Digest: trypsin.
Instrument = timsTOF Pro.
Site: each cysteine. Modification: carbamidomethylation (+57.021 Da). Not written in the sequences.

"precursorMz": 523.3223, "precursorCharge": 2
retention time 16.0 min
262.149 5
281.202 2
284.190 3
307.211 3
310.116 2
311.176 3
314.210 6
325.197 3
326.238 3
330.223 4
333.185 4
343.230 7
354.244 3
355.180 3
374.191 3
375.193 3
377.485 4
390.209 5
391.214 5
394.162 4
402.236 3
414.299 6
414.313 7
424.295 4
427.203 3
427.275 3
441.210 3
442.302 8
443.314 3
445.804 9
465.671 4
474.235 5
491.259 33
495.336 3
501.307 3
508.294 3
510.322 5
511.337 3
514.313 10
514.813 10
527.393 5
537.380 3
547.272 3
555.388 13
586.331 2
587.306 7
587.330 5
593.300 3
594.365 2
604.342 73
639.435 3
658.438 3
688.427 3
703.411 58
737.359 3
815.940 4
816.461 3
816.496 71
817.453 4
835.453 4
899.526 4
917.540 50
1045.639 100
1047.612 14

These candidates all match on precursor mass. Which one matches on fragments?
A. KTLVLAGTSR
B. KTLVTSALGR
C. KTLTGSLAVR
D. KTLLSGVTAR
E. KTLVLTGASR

The answer is E, KTLVLTGASR.

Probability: 0.99
Labelled peaks:
262.149: y2+
333.185: y3+
390.209: y4+
491.259: y5+
604.342: y6+
703.411: y7+
816.496: y8+
917.540: y9+
343.230: b3+
442.302: b4+
555.388: b5+
474.235: y5-NH3+
586.331: y6-H2O+
587.306: y6-NH3+
899.526: y9-H2O+
424.295: b4-H2O+
537.380: b5-H2O+
527.393: a5+
514.313: parent-H2O++
514.813: parent-NH3++
1045.639: parent+